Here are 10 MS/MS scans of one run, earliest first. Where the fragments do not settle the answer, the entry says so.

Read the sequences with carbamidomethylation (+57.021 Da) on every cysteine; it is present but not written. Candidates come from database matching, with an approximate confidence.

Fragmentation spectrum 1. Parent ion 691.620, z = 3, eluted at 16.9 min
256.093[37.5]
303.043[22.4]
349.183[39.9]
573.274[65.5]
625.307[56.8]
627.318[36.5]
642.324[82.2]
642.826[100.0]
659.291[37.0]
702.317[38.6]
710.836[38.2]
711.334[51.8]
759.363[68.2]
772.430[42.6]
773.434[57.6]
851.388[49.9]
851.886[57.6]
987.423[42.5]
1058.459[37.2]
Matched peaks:
- b3-H2O, 256.093
- y3, 349.183
- y5, 573.274
- y6, 702.317
- y13++, 710.836
- y13++ iso1, 711.334
- y14++, 759.363
- y16-H3PO4++, 851.388
- y16-H3PO4++ iso1, 851.886
- y9, 987.423
- y10, 1058.459
Match: GSEDS(ph)PPKHAGNNESHSSR, probability 85%
From protein: Phosphatidylserine synthase 1 (PTDSS1, P48651)
Residues whose order the peaks leave open: G1-S5, P7-H9, G11-N13, S15-H16, S17-R19

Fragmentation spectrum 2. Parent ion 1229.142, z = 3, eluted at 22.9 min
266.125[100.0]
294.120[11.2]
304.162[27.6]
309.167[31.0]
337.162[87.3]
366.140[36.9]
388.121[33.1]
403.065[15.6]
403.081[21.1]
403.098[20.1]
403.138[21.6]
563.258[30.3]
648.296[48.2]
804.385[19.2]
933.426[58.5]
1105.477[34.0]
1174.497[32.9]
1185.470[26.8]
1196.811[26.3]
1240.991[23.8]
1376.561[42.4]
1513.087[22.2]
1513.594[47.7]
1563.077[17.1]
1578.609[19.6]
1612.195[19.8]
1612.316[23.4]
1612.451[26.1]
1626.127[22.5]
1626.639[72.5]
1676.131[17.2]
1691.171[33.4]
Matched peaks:
- b3, 266.125
- y2, 304.162
- a4, 309.167
- b4, 337.162
- b6, 563.258
- y5, 648.296
- y7, 804.385
- y8, 933.426
- y10, 1105.477
- y11-H3PO4, 1174.497
- y13-H3PO4, 1376.561
- y29-H3PO4++, 1513.087
- y29-H3PO4++ iso1, 1513.594
- b31++, 1563.077
- y15-H3PO4, 1578.609
- y31-H3PO4++, 1626.127
- y31-H3PO4++ iso1, 1626.639
Match: AHGAPEPEGEDEKSGPCSSSSDSDS(ph)GDEGVSQEER, probability 85%
From protein: Isoform 2 of NF-kappa-B inhibitor beta (NFKBIB, Q15653-2)
Residues whose order the peaks leave open: A1-G3, P5-E6, P7-S25, G26-D27, G29-V30, Q32-E33, E34-R35

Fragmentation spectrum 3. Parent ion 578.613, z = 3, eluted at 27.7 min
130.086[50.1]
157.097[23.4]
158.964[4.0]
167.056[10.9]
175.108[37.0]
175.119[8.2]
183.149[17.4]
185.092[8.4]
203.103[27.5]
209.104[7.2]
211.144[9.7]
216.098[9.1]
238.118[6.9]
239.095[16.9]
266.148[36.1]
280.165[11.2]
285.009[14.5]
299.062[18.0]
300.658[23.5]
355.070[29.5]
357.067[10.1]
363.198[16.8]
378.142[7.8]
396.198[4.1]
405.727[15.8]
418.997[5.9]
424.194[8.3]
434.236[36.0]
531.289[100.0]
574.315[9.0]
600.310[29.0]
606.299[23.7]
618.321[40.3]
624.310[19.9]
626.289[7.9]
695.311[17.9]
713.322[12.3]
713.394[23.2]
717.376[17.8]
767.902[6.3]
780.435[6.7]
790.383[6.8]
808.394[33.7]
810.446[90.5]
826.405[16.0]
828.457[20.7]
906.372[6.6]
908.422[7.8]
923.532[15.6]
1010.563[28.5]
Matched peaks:
- a2, 175.108
- y1, 175.119
- int(LP-CO), 183.149
- b2-H2O, 185.092
- b2, 203.103
- int(AH), 209.104
- int(LP), 211.144
- int(SQ), 216.098
- y5++, 266.148
- y6-H3PO4++, 300.658
- y3, 363.198
- int(PLS(ph)), 378.142
- y8-H3PO4++, 405.727
- int(SQAH), 424.194
- y4, 434.236
- y5, 531.289
- y11-H3PO4++, 574.315
- y6-H3PO4, 600.310
- b6, 626.289
- b7-H2O, 695.311
- b7, 713.322
- y7-H3PO4, 713.394
- y14-H3PO4++, 717.376
- y15-H3PO4++, 767.902
- b8-H2O, 808.394
- y8-H3PO4, 810.446
- b8, 826.405
- y8, 908.422
- y9-H3PO4, 923.532
- y10-H3PO4, 1010.563
Match: TTSQAHSLPLS(ph)PASTR, probability 99%
From protein: Nuclear factor NF-kappa-B p105 subunit (NFKB1, P19838)
Residues whose order the peaks leave open: S3-H6, P9-S11, S14-T15

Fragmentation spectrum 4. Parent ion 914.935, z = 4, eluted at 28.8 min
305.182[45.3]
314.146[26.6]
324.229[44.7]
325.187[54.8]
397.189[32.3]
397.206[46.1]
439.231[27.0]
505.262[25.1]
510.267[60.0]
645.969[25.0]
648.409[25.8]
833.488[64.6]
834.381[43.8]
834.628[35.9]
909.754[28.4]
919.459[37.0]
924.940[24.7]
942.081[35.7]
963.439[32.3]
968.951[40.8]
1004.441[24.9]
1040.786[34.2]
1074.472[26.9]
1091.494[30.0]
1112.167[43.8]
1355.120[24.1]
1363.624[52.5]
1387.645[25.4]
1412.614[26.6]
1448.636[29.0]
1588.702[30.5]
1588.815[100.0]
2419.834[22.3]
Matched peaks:
- y3, 305.182
- int(QNA), 314.146
- b3, 324.229
- int(PVQ), 325.187
- int(PVQN), 439.231
- y5, 505.262
- int(PVQNA), 510.267
- y17+++, 645.969
- b6, 648.409
- b8, 833.488
- y17-H3PO4++, 919.459
- y25+++, 942.081
- y9, 963.439
- y10-NH3, 1074.472
- y10, 1091.494
- y25-H3PO4++, 1363.624
- y13, 1387.645
- y25++, 1412.614
Match: LPLPVQNAPSETSEEEPKRS(ph)PAQQESNQAEASK, probability 85%
From protein: Forkhead box protein M1 (FOXM1, Q08050)
Residues whose order the peaks leave open: L1-L3, P4-Q6, N7-A8, P9-E16, P17-S20, P21-Q23, E25-Q28, A29-E30, A31-K33

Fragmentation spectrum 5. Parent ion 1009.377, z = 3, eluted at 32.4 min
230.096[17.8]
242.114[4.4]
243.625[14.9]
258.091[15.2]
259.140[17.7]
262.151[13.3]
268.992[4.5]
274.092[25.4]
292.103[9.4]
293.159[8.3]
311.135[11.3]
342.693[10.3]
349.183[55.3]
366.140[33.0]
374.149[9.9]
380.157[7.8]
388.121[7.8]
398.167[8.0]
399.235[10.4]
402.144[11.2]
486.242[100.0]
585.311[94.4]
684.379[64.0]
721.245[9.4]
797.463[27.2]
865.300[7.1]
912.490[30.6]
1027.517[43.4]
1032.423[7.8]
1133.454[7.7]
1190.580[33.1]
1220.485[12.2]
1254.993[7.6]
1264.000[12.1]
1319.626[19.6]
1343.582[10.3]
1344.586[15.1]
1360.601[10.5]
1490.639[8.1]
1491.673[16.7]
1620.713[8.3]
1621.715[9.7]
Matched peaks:
- int(PC-CO), 230.096
- b3, 242.114
- y4++, 243.625
- int(PC), 258.091
- y2, 262.151
- y5++, 293.159
- y6++, 342.693
- y3, 349.183
- a4, 374.149
- y7++, 399.235
- b4, 402.144
- y4, 486.242
- y5, 585.311
- y6, 684.379
- y7, 797.463
- b9, 865.300
- y8, 912.490
- y9, 1027.517
- y19-H3PO4++, 1032.423
- y21-H3PO4++, 1133.454
- y10, 1190.580
- y23-H3PO4++, 1220.485
- y24-H3PO4++, 1264.000
- y11, 1319.626
- y13, 1491.673
- y14, 1620.713
- y14 iso1, 1621.715
Match: SGPCSSSSDS(ph)DSGDEGDEYDDIVVHSSR, probability 50%; SGPCSSSSDSDS(ph)GDEGDEYDDIVVHSSR, probability 45%
Positional isomers that this scan does not fully resolve.
From protein: NF-kappa-B inhibitor beta (NFKBIB, Q15653)

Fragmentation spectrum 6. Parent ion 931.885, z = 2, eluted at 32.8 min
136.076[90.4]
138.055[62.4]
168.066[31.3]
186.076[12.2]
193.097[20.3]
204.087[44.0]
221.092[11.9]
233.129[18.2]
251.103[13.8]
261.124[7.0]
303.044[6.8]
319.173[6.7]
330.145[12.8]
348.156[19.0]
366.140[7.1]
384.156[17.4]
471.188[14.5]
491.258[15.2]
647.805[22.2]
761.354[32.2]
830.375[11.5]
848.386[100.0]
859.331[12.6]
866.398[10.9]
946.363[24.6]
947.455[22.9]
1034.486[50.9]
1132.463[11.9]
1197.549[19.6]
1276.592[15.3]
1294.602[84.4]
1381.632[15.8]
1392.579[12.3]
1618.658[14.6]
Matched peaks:
- Imm-Y, 136.076
- a2, 193.097
- b2, 221.092
- int(PY-CO), 233.129
- int(YS), 251.103
- int(PY), 261.124
- y3, 319.173
- int(YSP-H2O), 330.145
- int(YSP), 348.156
- b3, 384.156
- b4, 471.188
- y5, 491.258
- y14-H3PO4++, 647.805
- y9-H3PO4, 761.354
- y10-H3PO4, 848.386
- y9, 859.331
- y10, 946.363
- y11-H3PO4, 947.455
- y12-H3PO4, 1034.486
- y12, 1132.463
- y13-H3PO4, 1197.549
- y14-H3PO4, 1294.602
- y15-H3PO4, 1381.632
- y14, 1392.579
Match: GYYSPYSVSGSGS(ph)TAGSR, probability 70%; GYYSPYSVSGS(ph)GSTAGSR, probability 25%
Positional isomers that this scan does not fully resolve.
From protein: Plectin (PLEC, Q15149)

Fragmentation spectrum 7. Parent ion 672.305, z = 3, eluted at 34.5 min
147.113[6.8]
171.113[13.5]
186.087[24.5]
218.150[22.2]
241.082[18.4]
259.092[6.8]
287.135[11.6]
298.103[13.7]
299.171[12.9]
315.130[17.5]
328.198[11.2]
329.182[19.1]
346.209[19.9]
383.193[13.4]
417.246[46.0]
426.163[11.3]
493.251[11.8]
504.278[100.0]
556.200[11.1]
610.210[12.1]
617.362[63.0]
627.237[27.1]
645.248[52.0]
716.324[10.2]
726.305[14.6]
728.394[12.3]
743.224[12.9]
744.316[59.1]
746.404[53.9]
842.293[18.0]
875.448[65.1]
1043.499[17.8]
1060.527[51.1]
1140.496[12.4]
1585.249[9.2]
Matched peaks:
- y1, 147.113
- int(AV), 171.113
- int(GQ), 186.087
- y2, 218.150
- int(EE-H2O), 241.082
- int(EE), 259.092
- int(SAQ), 287.135
- int(LGQ), 299.171
- int(GQE), 315.130
- y3-H2O, 328.198
- y3-NH3, 329.182
- y3, 346.209
- y4, 417.246
- y9-H2O++, 493.251
- y5, 504.278
- y6, 617.362
- b7-H3PO4, 645.248
- y7-H2O, 728.394
- b7, 743.224
- b8-H3PO4, 744.316
- y7, 746.404
- b8, 842.293
- y8, 875.448
- y10-NH3, 1043.499
- y10, 1060.527
Match: S(ph)NSSSEAVLGQEELSAQAK, probability 45%; SNSS(ph)SEAVLGQEELSAQAK, probability 20%; SNSSS(ph)EAVLGQEELSAQAK, probability 15%; SNS(ph)SSEAVLGQEELSAQAK, probability 15%
Positional isomers that this scan does not fully resolve.
From protein: Rab11 family-interacting protein 5 (RAB11FIP5, Q9BXF6)

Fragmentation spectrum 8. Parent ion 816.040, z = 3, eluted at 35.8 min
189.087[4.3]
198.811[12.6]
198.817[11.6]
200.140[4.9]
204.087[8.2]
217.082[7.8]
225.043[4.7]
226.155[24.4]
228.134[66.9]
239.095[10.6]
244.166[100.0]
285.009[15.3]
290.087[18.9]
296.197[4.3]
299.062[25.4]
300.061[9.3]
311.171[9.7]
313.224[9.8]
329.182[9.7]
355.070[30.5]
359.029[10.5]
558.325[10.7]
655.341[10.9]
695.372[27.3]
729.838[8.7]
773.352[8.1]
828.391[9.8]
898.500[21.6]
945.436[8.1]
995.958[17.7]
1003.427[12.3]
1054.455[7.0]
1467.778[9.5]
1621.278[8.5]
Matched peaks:
- a3, 200.140
- y2-H2O, 226.155
- b3, 228.134
- y2, 244.166
- y5, 558.325
- y6-H2O, 655.341
- y8, 898.500
Match: GGLLTSEEDSGFSTS(ph)PKDNSLPK, probability 35%; GGLLTSEEDSGFS(ph)TSPKDNSLPK, probability 10%; GGLLTS(ph)EEDSGFSTSPKDNSLPK, probability 5%
Positional isomers that this scan does not fully resolve.

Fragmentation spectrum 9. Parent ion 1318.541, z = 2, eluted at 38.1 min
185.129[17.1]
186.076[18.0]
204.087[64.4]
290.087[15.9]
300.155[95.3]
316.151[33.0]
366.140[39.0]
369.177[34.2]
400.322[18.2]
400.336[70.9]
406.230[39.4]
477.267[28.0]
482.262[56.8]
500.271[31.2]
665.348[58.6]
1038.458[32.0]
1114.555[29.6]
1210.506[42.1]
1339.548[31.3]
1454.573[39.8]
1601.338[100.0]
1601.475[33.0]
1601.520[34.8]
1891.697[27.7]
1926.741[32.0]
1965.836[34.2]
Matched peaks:
- b2, 185.129
- b3, 300.155
- int(DIS), 316.151
- y4, 406.230
- y5, 477.267
- b5-H2O, 482.262
- b5, 500.271
- y7, 665.348
- y10, 1038.458
- y12, 1210.506
- y13, 1339.548
- y14, 1454.573
Match: ALDISLS(ph)SGEEDEGDEEDSTAGTTK, probability 55%; ALDISLSS(ph)GEEDEGDEEDSTAGTTK, probability 30%
Positional isomers that this scan does not fully resolve.
From protein: pre-rRNA 2'-O-ribose RNA methyltransferase FTSJ3 (FTSJ3, Q8IY81)

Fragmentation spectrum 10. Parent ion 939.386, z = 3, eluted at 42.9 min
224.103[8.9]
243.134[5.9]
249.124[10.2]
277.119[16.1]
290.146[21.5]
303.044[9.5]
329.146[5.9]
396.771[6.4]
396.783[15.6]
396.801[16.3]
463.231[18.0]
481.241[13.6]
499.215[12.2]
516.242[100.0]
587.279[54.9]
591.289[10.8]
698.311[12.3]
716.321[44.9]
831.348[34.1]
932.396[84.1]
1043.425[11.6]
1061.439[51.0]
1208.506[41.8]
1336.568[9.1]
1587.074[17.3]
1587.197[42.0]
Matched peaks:
- int(LE), 243.134
- int(FE-CO), 249.124
- int(FE), 277.119
- y2, 290.146
- b6-H3PO4, 481.241
- y4-NH3, 499.215
- y4, 516.242
- y5, 587.279
- y6-H2O, 698.311
- y6, 716.321
- y7, 831.348
- y8, 932.396
- y9-H2O, 1043.425
- y9, 1061.439
- y10, 1208.506
- y12, 1336.568
Match: GSS(ph)PGIQDTLEAEDGAFETDEAPEDR, probability 65%; GS(ph)SPGIQDTLEAEDGAFETDEAPEDR, probability 15%; GSSPGIQDT(ph)LEAEDGAFETDEAPEDR, probability 10%
Positional isomers that this scan does not fully resolve.
From protein: WD repeat-containing protein 3 (WDR3, Q9UNX4)

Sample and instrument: organism=Homo sapiens. Sample details: strain: U2OS; material: cells; genotype: stable HA-RelA expression; treatment: etoposide; dose: 50 µM; time: 60 min; medium: DMEM with 10% FBS; extract: anti-HA RelA immunoprecipitation, TiO2 phosphopeptide enrichment. The digesting enzyme was trypsin. Instrument: Q Exactive HF (fragmentation by HCD).